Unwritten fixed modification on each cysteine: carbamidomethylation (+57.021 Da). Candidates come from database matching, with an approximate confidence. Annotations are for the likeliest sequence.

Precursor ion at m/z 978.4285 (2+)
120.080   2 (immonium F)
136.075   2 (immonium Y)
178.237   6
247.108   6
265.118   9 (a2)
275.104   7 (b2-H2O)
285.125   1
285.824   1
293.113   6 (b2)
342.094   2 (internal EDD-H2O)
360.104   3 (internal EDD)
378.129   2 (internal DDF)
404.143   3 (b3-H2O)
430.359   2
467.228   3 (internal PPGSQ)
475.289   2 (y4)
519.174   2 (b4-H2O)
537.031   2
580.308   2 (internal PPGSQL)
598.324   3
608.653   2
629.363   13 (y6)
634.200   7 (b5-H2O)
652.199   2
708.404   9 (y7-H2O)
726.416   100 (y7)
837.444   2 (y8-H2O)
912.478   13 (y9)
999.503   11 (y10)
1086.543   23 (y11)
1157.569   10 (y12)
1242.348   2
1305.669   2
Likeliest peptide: EYEDDFASSGEPPGSQLK, 0.99
PTMs: none | Precursor error: -0.4 ppm | Intensity explained: 89% | Backbone bonds with an ion: 8 of 17 | From protein: THO complex subunit 2 (LOC113508377, A0A7E5X1X0) | Organism: Trichoplusia ni | Neutral mass: 1954.842 Da

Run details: Organisms in this study: Spodoptera frugiperda and Trichoplusia ni. Proteolysis was carried out with trypsin. Where isotope peaks gave a fragment's charge, it was converted to its singly charged m/z.